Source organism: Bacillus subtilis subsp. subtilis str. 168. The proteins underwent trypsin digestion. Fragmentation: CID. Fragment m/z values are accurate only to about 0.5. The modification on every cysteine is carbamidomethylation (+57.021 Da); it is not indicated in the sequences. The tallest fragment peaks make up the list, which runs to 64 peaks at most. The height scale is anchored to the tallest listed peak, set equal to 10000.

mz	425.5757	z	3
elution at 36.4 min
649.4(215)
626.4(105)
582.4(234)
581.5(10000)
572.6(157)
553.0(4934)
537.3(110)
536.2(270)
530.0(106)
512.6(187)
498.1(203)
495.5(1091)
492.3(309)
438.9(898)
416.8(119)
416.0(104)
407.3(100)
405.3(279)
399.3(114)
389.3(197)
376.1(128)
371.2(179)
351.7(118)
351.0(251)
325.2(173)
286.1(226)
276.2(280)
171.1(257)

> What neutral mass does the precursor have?
1273.705 Da, which is the difference m/z − 1.00728 multiplied by 3.

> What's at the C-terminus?
The residue is arginine (R).

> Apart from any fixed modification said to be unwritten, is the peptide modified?
No modifications to list.

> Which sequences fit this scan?
  IGDIVKIMETR | 99%

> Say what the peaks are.
276.2 -> y(2), 405.3 -> y(3), 536.2 -> y(4), 649.4 -> y(5), 438.9 -> y(7)++, 495.5 -> y(8)++, 553.0 -> y(9)++, 581.5 -> y(10)++, 171.1 -> b(2), 286.1 -> b(3), 498.1 -> b(5), 537.3 -> y(4) 13C